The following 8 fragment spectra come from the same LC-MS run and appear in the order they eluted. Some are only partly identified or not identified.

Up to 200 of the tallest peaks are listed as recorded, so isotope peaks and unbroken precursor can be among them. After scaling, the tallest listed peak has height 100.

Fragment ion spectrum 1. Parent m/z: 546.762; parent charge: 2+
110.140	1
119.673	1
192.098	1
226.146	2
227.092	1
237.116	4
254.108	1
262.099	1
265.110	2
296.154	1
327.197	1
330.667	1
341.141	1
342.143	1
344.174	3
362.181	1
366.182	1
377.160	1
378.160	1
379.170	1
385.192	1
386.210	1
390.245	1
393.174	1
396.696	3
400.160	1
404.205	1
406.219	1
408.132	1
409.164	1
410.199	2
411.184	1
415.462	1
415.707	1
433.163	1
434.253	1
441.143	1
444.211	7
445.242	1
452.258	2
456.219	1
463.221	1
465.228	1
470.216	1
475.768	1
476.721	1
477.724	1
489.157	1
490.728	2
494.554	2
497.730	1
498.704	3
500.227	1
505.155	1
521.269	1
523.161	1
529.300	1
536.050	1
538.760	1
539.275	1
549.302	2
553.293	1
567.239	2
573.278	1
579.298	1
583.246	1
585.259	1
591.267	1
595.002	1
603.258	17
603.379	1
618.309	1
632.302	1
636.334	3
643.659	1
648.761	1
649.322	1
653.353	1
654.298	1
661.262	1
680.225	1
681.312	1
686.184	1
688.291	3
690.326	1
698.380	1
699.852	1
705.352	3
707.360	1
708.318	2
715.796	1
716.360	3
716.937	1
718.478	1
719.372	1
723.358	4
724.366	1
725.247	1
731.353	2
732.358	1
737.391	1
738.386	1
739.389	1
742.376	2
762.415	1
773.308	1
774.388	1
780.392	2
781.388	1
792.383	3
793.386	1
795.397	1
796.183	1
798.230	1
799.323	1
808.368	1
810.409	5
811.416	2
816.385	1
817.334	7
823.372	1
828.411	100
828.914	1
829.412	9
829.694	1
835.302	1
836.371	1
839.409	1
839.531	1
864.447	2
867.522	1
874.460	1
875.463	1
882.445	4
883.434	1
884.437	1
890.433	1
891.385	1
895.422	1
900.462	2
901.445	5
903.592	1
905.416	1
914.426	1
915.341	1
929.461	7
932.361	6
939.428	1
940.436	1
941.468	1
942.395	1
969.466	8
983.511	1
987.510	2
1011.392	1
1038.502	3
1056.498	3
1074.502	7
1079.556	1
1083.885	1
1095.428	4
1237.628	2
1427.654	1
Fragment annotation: [(377.16, "y4"), (603.26, "y6 +PE"), (731.35, "y7 +K"), (366.18, "y7++"), (828.41, "y8 +P"), (929.46, "y9 +T"), (465.23, "y9++"), (716.36, "b6"), (900.46, "b8 +PS"), (262.10, "y3-H2O"), (585.26, "y6-H2O"), (810.41, "y8-H2O"), (456.22, "y9-H2O++"), (795.40, "b7-H2O"), (882.45, "b8-H2O"), (883.43, "b8-NH3"), (969.47, "b9-H2O"), (411.18, "internal-PEPS"), (549.30, "internal-PKPEP"), (636.33, "internal-PKPEPS"), (378.16, "y4 isotope"), (732.36, "y7 isotope"), (811.42, "y8-H2O isotope"), (829.41, "y8 isotope"), (884.44, "b8-NH3 isotope")]
Peptide call: YTPKPEPSSS [0.99]
Calculated mass: 1091.5135 Da; Intensity explained: 53%; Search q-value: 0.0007; Source protein: Apolipoprotein C-III (APOC3, P27917); Taxon: Sus scrofa; Neutral mass: 1091.509 Da

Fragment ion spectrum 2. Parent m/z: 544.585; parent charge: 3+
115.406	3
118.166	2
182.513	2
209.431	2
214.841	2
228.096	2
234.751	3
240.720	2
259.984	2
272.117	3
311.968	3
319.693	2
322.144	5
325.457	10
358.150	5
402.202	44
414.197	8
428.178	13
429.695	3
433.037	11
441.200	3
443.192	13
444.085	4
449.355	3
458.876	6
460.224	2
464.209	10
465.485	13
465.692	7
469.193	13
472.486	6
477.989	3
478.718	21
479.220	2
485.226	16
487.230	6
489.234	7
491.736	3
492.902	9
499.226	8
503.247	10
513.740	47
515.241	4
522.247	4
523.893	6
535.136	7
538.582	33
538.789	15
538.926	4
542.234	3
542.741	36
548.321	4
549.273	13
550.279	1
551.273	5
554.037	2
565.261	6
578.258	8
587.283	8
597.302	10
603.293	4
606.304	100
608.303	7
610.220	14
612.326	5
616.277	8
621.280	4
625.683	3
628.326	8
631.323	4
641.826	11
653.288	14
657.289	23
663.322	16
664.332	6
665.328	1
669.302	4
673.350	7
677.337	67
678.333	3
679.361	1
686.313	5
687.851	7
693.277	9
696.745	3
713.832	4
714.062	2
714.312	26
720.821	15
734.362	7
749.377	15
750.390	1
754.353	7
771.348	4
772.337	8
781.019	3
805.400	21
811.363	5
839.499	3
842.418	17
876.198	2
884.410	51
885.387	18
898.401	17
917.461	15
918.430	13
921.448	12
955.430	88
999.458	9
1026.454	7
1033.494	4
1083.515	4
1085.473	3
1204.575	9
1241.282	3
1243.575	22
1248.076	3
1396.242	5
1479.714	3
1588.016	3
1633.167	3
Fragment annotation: [(402.20, "y4"), (549.27, "y5 +F"), (606.30, "y6 +G"), (677.34, "y7 +A"), (805.40, "y9 +GA"), (918.43, "y10 +P[+15.9949]"), (487.23, "b5"), (657.29, "b7 +P[+15.9949]G"), (714.31, "b8 +G"), (955.43, "b11 +P[+15.9949]GA"), (1026.45, "b12 +A"), (513.74, "b12++"), (542.23, "b13++ +G"), (720.82, "b17-NH3++"), (686.31, "a8"), (538.58, "parent-H2O+++"), (228.10, "internal-P[+15.9949]GG"), (550.28, "y5 isotope")]
Peptide call: GERGSP[+15.9949]GGP[+15.9949]GAAGFP[+15.9949]GGR [0.35]; alternatively another sequence or form [0.65]
Neutral mass: 1630.733 Da

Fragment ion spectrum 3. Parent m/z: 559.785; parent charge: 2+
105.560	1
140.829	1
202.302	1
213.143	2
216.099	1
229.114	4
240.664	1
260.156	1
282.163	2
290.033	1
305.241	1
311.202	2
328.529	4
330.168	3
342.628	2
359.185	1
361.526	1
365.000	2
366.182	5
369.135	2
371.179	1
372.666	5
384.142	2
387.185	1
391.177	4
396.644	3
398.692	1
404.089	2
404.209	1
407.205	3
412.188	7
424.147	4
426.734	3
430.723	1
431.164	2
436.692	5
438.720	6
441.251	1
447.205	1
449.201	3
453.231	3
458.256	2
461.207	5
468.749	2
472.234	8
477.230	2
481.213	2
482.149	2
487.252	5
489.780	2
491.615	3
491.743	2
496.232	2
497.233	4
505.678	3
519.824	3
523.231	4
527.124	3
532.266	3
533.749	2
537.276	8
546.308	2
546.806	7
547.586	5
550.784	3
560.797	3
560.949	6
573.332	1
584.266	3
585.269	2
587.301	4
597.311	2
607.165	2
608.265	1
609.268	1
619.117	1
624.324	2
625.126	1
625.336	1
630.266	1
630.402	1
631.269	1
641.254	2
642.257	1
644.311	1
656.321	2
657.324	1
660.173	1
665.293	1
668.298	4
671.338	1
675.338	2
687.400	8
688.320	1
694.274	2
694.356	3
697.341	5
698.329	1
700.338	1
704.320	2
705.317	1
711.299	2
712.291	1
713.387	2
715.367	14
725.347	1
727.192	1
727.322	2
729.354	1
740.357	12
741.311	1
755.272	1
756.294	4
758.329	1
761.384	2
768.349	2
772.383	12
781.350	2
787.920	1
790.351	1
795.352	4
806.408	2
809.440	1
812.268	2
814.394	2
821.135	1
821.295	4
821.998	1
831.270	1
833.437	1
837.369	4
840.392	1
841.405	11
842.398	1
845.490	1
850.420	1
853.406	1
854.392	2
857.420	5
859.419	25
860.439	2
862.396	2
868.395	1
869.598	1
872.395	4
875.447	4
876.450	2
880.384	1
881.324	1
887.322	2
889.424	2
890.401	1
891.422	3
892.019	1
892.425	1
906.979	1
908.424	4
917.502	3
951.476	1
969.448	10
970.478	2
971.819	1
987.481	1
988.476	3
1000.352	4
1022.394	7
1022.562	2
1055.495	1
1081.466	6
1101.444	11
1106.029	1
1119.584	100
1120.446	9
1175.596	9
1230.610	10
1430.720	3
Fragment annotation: [(260.16, "y2 +QL"), (404.21, "y4 +GS"), (532.27, "y5 +Q"), (790.35, "y7 +EE"), (889.42, "y8 +V"), (458.26, "b4"), (587.30, "b5 +E"), (715.37, "b6 +Q"), (772.38, "b7 +G"), (859.42, "b8 +S"), (987.48, "b9 +Q"), (330.17, "y3-NH3"), (387.19, "y4-NH3"), (872.40, "y8-NH3"), (311.20, "b3-H2O"), (697.34, "b6-H2O"), (698.33, "b6-NH3"), (841.41, "b8-H2O"), (842.40, "b8-NH3"), (969.45, "b9-H2O"), (550.78, "parent-H2O++")]
Peptide call: TKVEEQGSQL [0.99]
Calculated mass: 1117.5615 Da; Intensity explained: 18%; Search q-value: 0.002; Neutral mass: 1117.555 Da

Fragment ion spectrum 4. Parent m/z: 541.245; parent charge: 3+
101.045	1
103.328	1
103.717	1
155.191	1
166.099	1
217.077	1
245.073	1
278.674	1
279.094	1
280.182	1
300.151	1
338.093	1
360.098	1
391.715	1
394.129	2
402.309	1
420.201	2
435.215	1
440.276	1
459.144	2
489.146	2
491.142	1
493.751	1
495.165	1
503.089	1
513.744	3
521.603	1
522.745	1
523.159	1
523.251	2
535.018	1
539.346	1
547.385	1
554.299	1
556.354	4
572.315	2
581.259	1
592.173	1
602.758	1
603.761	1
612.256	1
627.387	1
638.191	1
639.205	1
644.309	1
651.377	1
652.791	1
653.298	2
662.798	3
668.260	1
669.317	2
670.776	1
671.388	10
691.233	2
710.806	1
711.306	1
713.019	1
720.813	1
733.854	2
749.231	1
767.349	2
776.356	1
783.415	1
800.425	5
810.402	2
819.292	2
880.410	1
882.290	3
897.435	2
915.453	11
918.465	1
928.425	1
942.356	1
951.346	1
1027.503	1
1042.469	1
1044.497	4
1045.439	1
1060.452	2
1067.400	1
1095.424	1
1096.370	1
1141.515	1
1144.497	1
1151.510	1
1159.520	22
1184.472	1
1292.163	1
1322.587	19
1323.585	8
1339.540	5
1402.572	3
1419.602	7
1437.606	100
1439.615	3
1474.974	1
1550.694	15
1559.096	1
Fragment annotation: [(556.35, "y5"), (671.39, "y6 +D"), (800.43, "y7 +E"), (915.45, "y8 +D"), (1044.50, "y9 +E"), (522.75, "y9++"), (1159.52, "y10 +D"), (1322.59, "y11 +Y"), (1437.61, "y12 +D"), (1550.69, "y13 +I"), (300.15, "b3 +AID"), (951.35, "b8"), (391.72, "y7-H2O++"), (897.44, "y8-H2O"), (513.74, "y9-H2O++"), (1141.52, "y10-H2O"), (652.79, "y11-H2O++"), (1419.60, "y12-H2O"), (710.81, "y12-NH3++"), (767.35, "y13-NH3++"), (489.15, "internal-DEDE"), (1323.59, "y11 isotope")]
Peptide call: AIDYDEDEDGRPKV [0.99]
Calculated mass: 1620.7267 Da; Intensity explained: 74%; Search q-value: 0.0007; Neutral mass: 1620.713 Da

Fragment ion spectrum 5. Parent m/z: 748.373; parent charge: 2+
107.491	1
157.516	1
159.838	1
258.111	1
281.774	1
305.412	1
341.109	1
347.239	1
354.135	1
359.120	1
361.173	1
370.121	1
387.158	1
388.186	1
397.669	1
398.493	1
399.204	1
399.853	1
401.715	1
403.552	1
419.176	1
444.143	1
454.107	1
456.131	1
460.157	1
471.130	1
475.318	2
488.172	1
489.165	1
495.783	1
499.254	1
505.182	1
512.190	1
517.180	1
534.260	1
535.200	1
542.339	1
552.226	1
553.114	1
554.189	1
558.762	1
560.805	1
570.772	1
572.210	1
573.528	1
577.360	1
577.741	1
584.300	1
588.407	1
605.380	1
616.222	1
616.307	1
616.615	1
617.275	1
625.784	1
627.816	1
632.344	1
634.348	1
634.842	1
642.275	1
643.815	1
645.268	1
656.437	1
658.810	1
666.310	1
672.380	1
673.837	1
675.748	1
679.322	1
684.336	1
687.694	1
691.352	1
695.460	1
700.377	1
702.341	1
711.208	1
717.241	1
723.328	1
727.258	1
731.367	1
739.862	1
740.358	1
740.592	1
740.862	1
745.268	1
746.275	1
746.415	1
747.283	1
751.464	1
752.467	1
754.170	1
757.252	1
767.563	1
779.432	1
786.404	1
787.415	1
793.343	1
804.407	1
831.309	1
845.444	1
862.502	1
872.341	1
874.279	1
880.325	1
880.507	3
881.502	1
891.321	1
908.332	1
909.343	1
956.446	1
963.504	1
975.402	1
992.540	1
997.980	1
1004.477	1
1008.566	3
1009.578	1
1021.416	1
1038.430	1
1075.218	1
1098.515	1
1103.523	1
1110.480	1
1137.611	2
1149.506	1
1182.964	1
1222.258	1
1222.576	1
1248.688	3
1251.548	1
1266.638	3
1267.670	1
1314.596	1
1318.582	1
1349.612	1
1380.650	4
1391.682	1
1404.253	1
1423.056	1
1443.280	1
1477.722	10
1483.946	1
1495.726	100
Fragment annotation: [(475.32, "y4"), (588.41, "y5 +I"), (751.46, "y6 +Y"), (880.51, "y7 +E"), (1008.57, "y8 +Q"), (1137.61, "y9 +E"), (1266.64, "y10 +E"), (359.12, "b3 +DNE"), (616.22, "b5 +EQ"), (745.27, "b6 +E"), (908.33, "b7 +Y"), (1021.42, "b8 +I"), (1149.51, "b9 +K"), (625.78, "b10++ +T"), (1349.61, "b11 +V"), (862.50, "y7-H2O"), (495.78, "y8-H2O++"), (341.11, "b3-H2O"), (471.13, "b4-NH3"), (727.26, "b6-H2O"), (666.31, "b11-H2O++"), (880.33, "a7"), (739.86, "parent-NH3++"), (1495.73, "parent"), (746.28, "b6 isotope"), (752.47, "y6 isotope"), (1009.58, "y8 isotope")]
Peptide call: DNEEQEYIKTVK [0.90]
Calculated mass: 1494.7202 Da; Intensity explained: 69%; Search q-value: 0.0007; Neutral mass: 1494.731 Da

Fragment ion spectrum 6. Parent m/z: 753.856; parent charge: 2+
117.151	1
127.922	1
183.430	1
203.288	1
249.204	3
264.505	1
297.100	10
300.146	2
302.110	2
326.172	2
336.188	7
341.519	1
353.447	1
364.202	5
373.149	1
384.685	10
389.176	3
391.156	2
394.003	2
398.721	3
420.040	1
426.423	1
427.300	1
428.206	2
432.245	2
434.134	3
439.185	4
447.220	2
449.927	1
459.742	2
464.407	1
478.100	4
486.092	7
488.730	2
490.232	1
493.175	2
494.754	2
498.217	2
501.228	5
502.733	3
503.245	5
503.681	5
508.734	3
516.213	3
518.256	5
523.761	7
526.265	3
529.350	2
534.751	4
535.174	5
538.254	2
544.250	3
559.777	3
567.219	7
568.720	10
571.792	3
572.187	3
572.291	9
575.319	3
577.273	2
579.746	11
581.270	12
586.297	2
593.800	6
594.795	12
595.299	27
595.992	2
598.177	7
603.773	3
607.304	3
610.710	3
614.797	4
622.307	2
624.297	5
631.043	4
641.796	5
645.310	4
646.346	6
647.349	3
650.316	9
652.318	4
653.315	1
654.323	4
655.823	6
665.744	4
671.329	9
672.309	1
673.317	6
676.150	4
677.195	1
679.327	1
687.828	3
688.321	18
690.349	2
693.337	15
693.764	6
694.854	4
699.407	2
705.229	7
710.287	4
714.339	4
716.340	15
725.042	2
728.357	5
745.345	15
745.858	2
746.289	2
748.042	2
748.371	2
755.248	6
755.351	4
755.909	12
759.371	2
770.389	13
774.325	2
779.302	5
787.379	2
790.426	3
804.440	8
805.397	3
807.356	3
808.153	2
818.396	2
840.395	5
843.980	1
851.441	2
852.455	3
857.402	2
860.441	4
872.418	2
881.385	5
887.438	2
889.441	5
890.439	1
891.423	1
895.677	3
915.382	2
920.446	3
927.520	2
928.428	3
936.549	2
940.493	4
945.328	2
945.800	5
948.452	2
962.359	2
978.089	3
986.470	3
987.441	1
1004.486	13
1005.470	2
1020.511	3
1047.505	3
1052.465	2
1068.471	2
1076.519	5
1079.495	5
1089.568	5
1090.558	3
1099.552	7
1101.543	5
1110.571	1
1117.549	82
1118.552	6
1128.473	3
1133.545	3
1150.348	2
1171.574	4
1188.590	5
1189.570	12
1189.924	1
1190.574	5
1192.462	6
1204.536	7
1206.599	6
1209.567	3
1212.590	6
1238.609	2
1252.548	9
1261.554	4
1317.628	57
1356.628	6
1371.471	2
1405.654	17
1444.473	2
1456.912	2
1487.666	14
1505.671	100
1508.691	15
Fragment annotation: [(503.25, "y6"), (650.32, "y7 +F"), (1079.50, "y11"), (428.21, "b4"), (671.33, "b6 +DK"), (728.36, "b7 +G"), (857.40, "b8 +E"), (502.73, "b9++ +F"), (1117.55, "b10 +L"), (1188.59, "b11 +A"), (594.80, "b11++"), (1317.63, "b12 +E"), (687.83, "b13++ +G"), (716.34, "b14++ +G"), (645.31, "y13-NH3++"), (986.47, "b9-H2O"), (987.44, "b9-NH3"), (1099.55, "b10-H2O"), (1171.57, "b11-NH3"), (1356.63, "b13-H2O"), (745.35, "parent-NH3++"), (447.22, "internal-GEFL"), (1118.55, "b10 isotope")]
Peptide call: AEVQDKGEFLAEGGG [0.99]
Calculated mass: 1505.6998 Da; Intensity explained: 25%; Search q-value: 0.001; Neutral mass: 1505.697 Da

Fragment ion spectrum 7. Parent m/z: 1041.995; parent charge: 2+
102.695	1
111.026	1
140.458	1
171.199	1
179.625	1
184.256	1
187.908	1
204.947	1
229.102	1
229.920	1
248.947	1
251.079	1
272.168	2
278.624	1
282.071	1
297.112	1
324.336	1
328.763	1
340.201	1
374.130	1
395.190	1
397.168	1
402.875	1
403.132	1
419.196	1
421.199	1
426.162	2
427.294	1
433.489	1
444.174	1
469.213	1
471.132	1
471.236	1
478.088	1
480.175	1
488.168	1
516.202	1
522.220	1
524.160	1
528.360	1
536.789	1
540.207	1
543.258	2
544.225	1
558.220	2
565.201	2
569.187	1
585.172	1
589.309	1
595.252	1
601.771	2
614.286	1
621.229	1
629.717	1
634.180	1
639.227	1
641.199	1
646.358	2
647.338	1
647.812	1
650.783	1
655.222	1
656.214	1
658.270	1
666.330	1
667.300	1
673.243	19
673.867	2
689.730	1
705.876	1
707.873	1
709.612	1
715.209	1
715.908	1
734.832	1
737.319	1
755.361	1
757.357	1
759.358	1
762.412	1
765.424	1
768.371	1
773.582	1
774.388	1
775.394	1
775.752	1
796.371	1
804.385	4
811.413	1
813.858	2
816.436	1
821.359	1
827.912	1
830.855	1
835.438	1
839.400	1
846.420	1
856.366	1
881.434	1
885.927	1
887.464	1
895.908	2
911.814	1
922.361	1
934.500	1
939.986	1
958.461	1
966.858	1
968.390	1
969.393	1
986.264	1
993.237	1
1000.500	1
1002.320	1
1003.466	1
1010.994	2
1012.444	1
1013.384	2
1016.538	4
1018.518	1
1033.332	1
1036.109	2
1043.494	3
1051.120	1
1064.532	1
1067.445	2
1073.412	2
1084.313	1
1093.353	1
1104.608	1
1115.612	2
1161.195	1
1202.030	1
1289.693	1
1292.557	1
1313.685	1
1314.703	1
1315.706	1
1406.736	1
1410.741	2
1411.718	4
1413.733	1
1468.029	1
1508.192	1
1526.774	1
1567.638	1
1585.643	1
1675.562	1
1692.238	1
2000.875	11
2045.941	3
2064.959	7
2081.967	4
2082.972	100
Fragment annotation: [(272.17, "y2 +PR"), (589.31, "y5 +GLM[+15.9949]"), (774.39, "y7 +QG"), (887.46, "y8 +L"), (1016.54, "y9 +E"), (1313.69, "y12 +PTV"), (1410.74, "y13 +P"), (705.88, "y13++"), (444.17, "b4"), (558.22, "b5 +N"), (673.24, "b6 +D"), (968.39, "b9 +PPT"), (1067.45, "b10 +V"), (757.36, "y7-NH3"), (811.41, "y15-H2O++"), (426.16, "b4-H2O"), (540.21, "b5-H2O"), (655.22, "b6-H2O"), (656.21, "b6-NH3"), (1292.56, "b12-NH3"), (2082.97, "parent"), (969.39, "b9 isotope")]
Peptide call: NAEENDPPTVELQGGLM[+15.9949]PR [0.60]; alternatively another sequence or form [0.40]
Neutral mass: 2081.975 Da

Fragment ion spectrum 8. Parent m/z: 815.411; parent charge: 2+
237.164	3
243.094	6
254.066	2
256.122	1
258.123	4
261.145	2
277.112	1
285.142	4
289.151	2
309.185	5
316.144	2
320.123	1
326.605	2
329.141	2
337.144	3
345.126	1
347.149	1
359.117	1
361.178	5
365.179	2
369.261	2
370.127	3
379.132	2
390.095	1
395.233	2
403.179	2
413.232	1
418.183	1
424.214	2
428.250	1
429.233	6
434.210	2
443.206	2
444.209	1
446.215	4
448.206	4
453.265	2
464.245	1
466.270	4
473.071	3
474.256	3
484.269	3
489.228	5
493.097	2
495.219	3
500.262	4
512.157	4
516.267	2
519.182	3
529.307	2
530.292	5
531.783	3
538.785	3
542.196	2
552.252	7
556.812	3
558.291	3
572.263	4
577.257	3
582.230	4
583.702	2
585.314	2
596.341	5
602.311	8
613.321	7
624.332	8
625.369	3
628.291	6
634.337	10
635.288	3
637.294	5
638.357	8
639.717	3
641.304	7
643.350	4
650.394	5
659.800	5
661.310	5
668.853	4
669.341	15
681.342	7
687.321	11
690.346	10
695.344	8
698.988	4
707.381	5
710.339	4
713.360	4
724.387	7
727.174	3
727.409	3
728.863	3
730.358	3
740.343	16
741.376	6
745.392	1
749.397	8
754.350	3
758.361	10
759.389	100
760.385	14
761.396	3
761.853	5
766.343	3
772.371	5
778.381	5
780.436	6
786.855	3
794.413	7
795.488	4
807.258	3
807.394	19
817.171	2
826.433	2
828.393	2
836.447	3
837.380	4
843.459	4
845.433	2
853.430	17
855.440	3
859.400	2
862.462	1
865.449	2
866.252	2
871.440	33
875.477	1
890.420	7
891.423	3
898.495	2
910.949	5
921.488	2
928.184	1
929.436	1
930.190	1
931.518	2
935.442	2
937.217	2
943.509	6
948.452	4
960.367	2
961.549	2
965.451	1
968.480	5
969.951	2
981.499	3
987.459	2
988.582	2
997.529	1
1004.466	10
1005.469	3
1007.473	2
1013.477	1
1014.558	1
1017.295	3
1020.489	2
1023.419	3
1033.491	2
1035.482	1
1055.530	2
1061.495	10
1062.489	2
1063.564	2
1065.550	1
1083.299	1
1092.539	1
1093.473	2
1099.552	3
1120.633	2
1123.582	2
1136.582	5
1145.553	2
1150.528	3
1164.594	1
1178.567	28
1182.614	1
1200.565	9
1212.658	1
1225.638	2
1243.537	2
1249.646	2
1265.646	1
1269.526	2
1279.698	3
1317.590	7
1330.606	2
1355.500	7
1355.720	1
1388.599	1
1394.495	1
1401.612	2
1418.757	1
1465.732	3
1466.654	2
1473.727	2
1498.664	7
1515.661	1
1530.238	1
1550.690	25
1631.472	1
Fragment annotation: [(448.21, "y5"), (759.39, "y8 +PLT"), (943.51, "y10 +AL"), (429.23, "b4"), (687.32, "b6 +EE"), (758.36, "b7 +A"), (871.44, "b8 +L"), (968.48, "b9 +P"), (1182.61, "b11 +LT"), (329.14, "y4-H2O"), (741.38, "y8-H2O"), (740.34, "b7-H2O"), (853.43, "b8-H2O"), (1063.56, "b10-H2O"), (1265.65, "b12-H2O"), (1465.73, "b14-H2O"), (730.36, "a7"), (613.32, "internal-PLTTAE")]
Peptide call: SVELEEALPLTTAEGA [0.90]
Calculated mass: 1628.8145 Da; Intensity explained: 26%; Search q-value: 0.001; Source protein: H1.10 linker histone (H1-10, A0A4X1TWR8); Taxon: Sus scrofa; Neutral mass: 1628.807 Da

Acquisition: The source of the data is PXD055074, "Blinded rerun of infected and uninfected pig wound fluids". In terms of species, the sample is from Sus scrofa domesticus. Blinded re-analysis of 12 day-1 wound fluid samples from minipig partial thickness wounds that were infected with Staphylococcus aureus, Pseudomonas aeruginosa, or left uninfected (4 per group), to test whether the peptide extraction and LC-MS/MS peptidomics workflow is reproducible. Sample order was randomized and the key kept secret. The protease used was trypsin. Instrument used: timsTOF HT.